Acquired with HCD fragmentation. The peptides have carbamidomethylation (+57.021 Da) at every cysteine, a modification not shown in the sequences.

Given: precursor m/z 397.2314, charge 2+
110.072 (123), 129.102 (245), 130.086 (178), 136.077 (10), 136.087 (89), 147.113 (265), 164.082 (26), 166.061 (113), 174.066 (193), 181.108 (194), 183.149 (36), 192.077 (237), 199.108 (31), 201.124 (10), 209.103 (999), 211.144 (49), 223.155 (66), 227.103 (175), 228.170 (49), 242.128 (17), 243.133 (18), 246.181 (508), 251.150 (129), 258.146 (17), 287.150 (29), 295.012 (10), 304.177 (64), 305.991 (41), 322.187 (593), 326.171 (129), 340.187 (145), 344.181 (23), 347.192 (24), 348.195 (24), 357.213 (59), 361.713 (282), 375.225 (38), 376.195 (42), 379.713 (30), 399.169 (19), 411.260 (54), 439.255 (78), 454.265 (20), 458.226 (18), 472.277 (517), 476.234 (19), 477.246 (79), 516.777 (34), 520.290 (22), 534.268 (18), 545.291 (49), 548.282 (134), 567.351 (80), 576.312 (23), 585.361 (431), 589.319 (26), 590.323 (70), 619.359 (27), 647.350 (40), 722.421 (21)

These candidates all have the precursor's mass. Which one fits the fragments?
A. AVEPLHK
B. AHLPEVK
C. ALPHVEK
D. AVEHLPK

Candidate B: AHLPEVK. Matched b and y fragment ions: 4 for A, 11 for B, 5 for C and 4 for D.

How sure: 0.99
Ions assigned:
- 110.072: imm H
- 129.102: y1-H2O
- 130.086: y1-NH3
- 147.113: y1
- 181.108: a2
- 183.149: int LP-CO
- 199.108: int PE-CO
- 209.103: b2
- 211.144: int LP
- 223.155: int HL-CO
- 227.103: int PE
- 228.170: y2-H2O
- 246.181: y2
- 251.150: int HL
- 304.177: b3-H2O
- 322.187: b3
- 326.171: int PEV
- 340.187: int LPE
- 357.213: y3-H2O
- 361.713: y6²⁺
- 375.225: y3
- 439.255: int LPEV
- 454.265: y4-H2O
- 472.277: y4
- 477.246: int HLPE
- 520.290: a5
- 548.282: b5
- 567.351: y5-H2O
- 585.361: y5
- 619.359: a6
- 647.350: b6
- 722.421: y6